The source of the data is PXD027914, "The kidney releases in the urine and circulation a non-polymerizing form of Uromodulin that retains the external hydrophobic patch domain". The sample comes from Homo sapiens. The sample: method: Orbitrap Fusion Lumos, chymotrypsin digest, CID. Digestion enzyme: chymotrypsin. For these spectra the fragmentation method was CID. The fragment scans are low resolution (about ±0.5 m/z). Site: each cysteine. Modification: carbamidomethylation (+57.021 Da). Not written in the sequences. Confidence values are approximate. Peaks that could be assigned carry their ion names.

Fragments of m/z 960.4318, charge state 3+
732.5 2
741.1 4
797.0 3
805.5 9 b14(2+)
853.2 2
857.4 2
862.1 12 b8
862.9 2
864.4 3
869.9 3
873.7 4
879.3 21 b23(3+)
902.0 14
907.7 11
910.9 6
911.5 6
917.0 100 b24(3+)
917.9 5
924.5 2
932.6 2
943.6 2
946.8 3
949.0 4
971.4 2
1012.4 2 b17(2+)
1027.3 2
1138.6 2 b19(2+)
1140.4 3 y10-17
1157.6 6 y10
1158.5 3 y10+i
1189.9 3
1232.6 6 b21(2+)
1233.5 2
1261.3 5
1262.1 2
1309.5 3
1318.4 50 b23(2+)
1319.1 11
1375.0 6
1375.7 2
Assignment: N(+0.98)LQNSSGCEKDFVEIWDN(+0.98)HTSGNIL, 40% / NLQN(+0.98)SSGCEKDFVEIWDN(+0.98)HTSGNIL, 20% / NLQ(+0.98)NSSGCEKDFVEIWDN(+0.98)HTSGNIL, 10%
Localization is not certain.
Observed mass: 2878.274 Da